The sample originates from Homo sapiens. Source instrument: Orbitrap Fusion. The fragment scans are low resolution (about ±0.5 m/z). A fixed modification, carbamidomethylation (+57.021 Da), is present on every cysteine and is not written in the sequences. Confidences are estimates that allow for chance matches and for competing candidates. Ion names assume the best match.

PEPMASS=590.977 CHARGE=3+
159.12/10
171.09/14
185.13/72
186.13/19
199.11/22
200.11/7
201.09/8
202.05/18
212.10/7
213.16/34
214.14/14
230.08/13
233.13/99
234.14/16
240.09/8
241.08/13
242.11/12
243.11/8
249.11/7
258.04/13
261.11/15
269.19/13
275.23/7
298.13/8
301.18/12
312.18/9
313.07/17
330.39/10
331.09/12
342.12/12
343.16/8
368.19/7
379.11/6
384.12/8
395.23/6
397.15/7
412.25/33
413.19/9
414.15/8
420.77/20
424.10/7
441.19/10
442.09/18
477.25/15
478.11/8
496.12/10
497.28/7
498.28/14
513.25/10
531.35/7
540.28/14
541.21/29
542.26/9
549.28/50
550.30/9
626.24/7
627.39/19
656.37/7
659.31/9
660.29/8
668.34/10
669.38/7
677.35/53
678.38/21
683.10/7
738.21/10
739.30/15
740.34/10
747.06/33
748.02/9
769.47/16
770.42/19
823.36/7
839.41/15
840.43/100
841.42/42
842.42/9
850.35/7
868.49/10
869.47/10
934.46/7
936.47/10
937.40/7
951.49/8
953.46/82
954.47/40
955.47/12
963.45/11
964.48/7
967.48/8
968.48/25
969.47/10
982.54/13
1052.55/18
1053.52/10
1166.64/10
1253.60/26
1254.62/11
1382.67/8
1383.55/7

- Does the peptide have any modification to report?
  Yes, this peptide carries a heavy SILAC label on R14.

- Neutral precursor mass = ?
  Neutral mass = 3 × (m/z − 1.00728) = 1769.909 Da.

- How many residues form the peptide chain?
  A total of 14 residues.

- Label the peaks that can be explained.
  185.13 y1 +R[Label:13C(6)15N(4)] | 298.13 y2 +L | 412.25 y3 +N | 549.28 y4 +H | 275.23 y4++ | 677.35 y5 +Q | 840.43 y6 +Y | 420.77 y6++ | 953.46 y7 +L | 477.25 y7++ | 1052.55 y8 +V | 1166.64 y9 +N | 1253.60 y10 +S | 627.39 y10++ | 1382.67 y11 +E | 261.11 b2 +FL | 395.23 y3-NH3 | 531.35 y4-H2O | 659.31 y5-H2O | 823.36 y6-NH3 | 936.47 y7-NH3 | 747.06 y12-H2O++ | 233.13 a2 | 413.19 y3 M+1 | 550.30 y4 M+1 | 678.38 y5 M+1 | 841.42 y6 M+1 | 937.40 y7-NH3 M+1 | 954.47 y7 M+1 | 1053.52 y8 M+1 | 1254.62 y10 M+1 | 1383.55 y11 M+1

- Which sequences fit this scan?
  FLQESNVLYQHNLR[Label:13C(6)15N(4)] (0.99)

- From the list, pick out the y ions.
  y1, y2, y3, y4, y5, y6, y7, y8, y9, y10 and y11.

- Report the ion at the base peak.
  The peak at m/z 840.43 is the ion y6, which here means the last 6 residues (YQHNLR), charge 1+.

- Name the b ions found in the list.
  b2.